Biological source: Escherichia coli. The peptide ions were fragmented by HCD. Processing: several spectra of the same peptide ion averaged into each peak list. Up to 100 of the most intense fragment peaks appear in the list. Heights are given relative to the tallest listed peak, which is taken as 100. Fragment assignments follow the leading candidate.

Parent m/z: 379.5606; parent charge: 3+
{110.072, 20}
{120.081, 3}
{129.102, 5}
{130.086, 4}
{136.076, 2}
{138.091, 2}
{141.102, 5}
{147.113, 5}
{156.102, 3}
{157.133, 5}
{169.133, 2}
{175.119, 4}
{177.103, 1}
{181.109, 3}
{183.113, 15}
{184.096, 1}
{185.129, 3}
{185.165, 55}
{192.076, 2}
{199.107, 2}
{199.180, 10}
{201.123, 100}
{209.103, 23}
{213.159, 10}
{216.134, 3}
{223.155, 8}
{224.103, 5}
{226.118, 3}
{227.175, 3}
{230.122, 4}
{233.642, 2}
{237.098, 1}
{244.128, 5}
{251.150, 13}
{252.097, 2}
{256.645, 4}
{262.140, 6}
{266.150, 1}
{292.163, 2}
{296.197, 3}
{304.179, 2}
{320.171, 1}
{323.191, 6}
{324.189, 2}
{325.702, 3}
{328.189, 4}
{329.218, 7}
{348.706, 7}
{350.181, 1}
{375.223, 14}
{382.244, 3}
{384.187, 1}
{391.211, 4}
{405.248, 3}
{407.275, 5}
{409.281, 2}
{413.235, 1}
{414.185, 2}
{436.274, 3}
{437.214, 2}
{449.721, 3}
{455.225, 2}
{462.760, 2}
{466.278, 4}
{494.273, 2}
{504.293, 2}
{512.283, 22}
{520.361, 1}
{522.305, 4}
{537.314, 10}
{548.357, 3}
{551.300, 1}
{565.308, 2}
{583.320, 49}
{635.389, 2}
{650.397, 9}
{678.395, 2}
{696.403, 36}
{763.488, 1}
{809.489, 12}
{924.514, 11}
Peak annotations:
imm. H	110.072
y1-H2O	129.102
y1-NH3	130.086
y1	147.113
internal IA-CO	157.133
internal AH-CO	181.109
internal IA	185.129
a2	185.165
internal LI-CO	199.180
internal AH	209.103
b2	213.159
internal HI-CO	223.155
internal LI	227.175
y2-H2O	244.128
internal HI	251.150
y4 2+	256.645
y2	262.140
y5 2+	292.163
b3	328.189
y6 2+	348.706
y3	375.223
y7 2+	405.248
internal DLIA	413.235
internal AHIS[Formyl]	437.214
y8 2+	462.760
y4-H2O	494.273
y4	512.283
y5-H2O	565.308
y5	583.320
y6-H2O	678.395
y6	696.403
y7	809.489
y8	924.514
Proposed sequence: VLDLIAHIS[Formyl]K
Match probability: 99%
Modifications: formylation on S9
Monoisotopic mass: 1135.6601 Da
Explained intensity: 58%
Cleavages seen: 8 of 9
Protein: Glyceraldehyde-3-phosphate dehydrogenase A (gapA, P0A9B2)
Position in protein: 322-331
Organism: Escherichia coli
Stretches of unproven order: V1-L2